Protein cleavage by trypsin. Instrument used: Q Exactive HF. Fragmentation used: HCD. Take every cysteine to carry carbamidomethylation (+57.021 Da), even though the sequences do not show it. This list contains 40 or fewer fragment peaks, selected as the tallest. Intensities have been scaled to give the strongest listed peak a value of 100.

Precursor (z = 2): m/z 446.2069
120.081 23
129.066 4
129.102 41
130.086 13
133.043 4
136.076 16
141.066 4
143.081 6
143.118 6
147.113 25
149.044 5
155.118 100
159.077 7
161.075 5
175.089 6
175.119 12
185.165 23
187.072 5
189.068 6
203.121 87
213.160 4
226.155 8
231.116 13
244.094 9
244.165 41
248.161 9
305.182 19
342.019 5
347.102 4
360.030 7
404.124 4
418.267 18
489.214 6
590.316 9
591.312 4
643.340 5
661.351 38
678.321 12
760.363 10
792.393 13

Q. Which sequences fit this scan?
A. {"MGECGIPK": "firm"}

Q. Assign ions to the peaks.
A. 129.102 y1-H2O+, 130.086 y1-NH3+, 133.043 imm C(cam), 147.113 y1+, 161.075 a2+, 189.068 b2+, 226.155 y2-H2O+, 244.165 y2+, 760.363 y7+
Probable co-eluting peptide: VMAGDLGTK/2 at m/z 446.23, with 231.116 b2+, 248.161 y2+, 305.182 y3+, 418.267 y4+, 590.316 y6+, 661.351 y7+, 792.393 y8+